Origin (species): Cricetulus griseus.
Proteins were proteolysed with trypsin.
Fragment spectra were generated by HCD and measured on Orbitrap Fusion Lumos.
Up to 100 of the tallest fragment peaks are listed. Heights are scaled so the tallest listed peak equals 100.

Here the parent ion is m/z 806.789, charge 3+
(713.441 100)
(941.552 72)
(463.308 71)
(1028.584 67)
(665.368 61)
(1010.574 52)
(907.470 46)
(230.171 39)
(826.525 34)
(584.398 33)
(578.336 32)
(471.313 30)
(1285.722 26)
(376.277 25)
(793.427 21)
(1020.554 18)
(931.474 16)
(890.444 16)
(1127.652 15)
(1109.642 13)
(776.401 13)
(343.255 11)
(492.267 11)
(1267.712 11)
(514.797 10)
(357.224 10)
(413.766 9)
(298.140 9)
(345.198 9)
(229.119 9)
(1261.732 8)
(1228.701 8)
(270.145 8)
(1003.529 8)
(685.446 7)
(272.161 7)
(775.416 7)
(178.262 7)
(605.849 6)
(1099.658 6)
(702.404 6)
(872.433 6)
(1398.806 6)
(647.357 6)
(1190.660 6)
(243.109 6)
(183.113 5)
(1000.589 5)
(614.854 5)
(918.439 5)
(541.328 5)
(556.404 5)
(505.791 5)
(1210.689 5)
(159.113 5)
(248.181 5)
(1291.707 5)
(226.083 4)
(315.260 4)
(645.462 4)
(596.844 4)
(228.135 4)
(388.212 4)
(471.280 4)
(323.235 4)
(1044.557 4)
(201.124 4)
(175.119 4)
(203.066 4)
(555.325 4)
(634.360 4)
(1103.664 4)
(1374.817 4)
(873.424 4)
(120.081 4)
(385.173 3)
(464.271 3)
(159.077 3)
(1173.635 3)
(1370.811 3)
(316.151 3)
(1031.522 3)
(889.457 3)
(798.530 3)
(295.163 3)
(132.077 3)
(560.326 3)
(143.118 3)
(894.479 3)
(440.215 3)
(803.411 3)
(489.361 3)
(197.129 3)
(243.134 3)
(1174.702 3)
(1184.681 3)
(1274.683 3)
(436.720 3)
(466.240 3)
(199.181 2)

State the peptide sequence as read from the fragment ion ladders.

The neutral mass calculated from the precursor m/z 806.789 and charge 3+ is 2417.345 Da.

y ions in order from the C-terminus, measured from water plus a proton (19.018):
y1 376.277: +357.259 = K(+229.16)
y2 463.308: +87.031 = S
y3 578.336: +115.028 = D
y4 665.368: +87.032 = S
y5 793.427: +128.059 = Q
y6 907.470: +114.043 = N
y7 1020.554: +113.084 = L/I
y9 1190.660: +170.106 = perhaps A + V, or G + L/I (order unknown)
y10 1291.707: +101.047 = T
Delta mass, final y ion to intact peptide (MH+): 1126.65 = a gap (residues unknown)

Series: b; read from: N-terminus; start: a proton (1.007):
b1 343.255: +342.248 = L/I with the terminal +229.16
b2 471.313: +128.058 = Q
b3 584.398: +113.085 = L/I
b4 713.441: +129.043 = E
b5 826.525: +113.084 = L/I
b6 941.552: +115.027 = D
b7 1028.584: +87.032 = S
b8 1127.652: +99.068 = V
b9 1228.701: +101.049 = T
b10 1285.722: +57.021 = G
b11 1398.806: +113.084 = L/I

The peptide that matches is (tmt)-LQLELDSVTGLLNQSDSK(tmt), with a calculated mass of 2417.342 Da. The masses do not tell L from I, so that choice is not read from the ladders.

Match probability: 99%
Peaks accounted for:
159.077 → internal TG
183.113 → internal VT-H2O
201.124 → internal VT
203.066 → internal DS
228.135 → internal LN
229.119 → internal LD
230.171 → cleaved tag
243.109 → internal NQ
243.134 → internal LE
272.161 → internal TGL
298.140 → internal LDS-H2O
315.260 → a1
316.151 → internal LDS
343.255 → b1
376.277 → y1
388.212 → y5-H2O 2+
463.308 → y2
471.313 → b2
556.404 → a3
560.326 → y3-H2O
578.336 → y3
584.398 → b3
647.357 → y4-H2O
665.368 → y4
685.446 → a4
713.441 → b4
775.416 → y5-H2O
776.401 → y5-NH3
793.427 → y5
798.530 → a5
826.525 → b5
889.457 → y6-H2O
890.444 → y6-NH3
907.470 → y6
941.552 → b6
1000.589 → a7
1003.529 → y7-NH3
1010.574 → b7-H2O
1020.554 → y7
1028.584 → b7
1099.658 → a8
1109.642 → b8-H2O
1127.652 → b8
1173.635 → y9-NH3
1190.660 → y9
1210.689 → b9-H2O
1228.701 → b9
1267.712 → b10-H2O
1274.683 → y10-NH3
1285.722 → b10
1291.707 → y10
1370.811 → a11
1398.806 → b11